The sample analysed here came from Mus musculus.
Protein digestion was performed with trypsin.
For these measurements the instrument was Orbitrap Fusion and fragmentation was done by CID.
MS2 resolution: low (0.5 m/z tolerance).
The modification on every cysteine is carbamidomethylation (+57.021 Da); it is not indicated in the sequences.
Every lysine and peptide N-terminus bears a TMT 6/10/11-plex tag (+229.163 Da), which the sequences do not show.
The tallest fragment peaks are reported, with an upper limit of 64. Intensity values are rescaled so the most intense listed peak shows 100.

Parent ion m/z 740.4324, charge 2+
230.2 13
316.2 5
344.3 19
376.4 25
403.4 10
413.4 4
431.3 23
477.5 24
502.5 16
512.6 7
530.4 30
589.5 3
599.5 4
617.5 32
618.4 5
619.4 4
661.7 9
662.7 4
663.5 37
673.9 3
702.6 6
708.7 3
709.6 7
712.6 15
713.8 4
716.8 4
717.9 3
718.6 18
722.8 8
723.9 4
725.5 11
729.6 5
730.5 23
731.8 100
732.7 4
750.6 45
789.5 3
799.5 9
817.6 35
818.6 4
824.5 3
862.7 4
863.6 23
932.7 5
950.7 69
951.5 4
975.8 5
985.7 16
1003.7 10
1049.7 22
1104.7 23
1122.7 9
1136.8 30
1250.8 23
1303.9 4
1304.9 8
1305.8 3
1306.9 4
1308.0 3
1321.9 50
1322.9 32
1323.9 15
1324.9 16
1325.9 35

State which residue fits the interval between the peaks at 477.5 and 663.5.
They sit 186.0 apart, and that matches tryptophan (W) (residue mass 186.1).

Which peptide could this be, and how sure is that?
{"NSVSLSWTK": "99%"}

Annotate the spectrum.
376.4: y1, 477.5: y2, 663.5: y3, 750.6: y4, 863.6: y5, 950.7: y6, 1049.7: y7, 1136.8: y8, 344.3: b1, 431.3: b2, 530.4: b3, 617.5: b4, 730.5: b5, 817.6: b6, 1003.7: b7, 1104.7: b8, 932.7: y6-H2O, 413.4: b2-H2O, 599.5: b4-H2O, 712.6: b5-H2O, 799.5: b6-H2O, 985.7: b7-H2O, 316.2: a1, 403.4: a2, 502.5: a3, 589.5: a4, 702.6: a5, 731.8: parent-H2O²⁺, 618.4: b4 isotope, 713.8: b5-H2O isotope, 818.6: b6 isotope, 951.5: y6 isotope